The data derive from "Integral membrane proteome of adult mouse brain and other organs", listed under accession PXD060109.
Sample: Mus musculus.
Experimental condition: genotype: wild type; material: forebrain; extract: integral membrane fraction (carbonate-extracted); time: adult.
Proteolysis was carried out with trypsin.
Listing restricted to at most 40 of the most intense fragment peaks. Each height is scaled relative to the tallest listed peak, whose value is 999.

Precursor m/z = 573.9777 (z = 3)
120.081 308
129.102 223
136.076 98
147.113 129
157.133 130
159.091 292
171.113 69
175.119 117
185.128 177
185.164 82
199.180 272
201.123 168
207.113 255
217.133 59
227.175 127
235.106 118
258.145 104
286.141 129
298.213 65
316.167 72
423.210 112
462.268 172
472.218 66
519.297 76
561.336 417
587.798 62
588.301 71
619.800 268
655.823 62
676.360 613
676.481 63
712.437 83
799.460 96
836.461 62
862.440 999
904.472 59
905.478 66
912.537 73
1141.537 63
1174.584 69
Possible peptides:
* ILALAPTFEMNPM[Oxidation]KK	0.80
* ILALAPTFEM[Oxidation]NPMKK	0.05
Protein: Contactin-1 (Cntn1, P12960); Residues: 408-422; Organism: Mus musculus
Peaks accounted for under the best match: immonium F = 120.081; y1-H2O = 129.102; y1 = 147.113; a2 = 199.180; b2 = 227.175; b3 = 298.213; y4 = 519.297; y10-CH4SO 2+ = 587.798; y10-CH4SO 2+ 13C = 588.301; y10 2+ = 619.800; y9 = 1141.537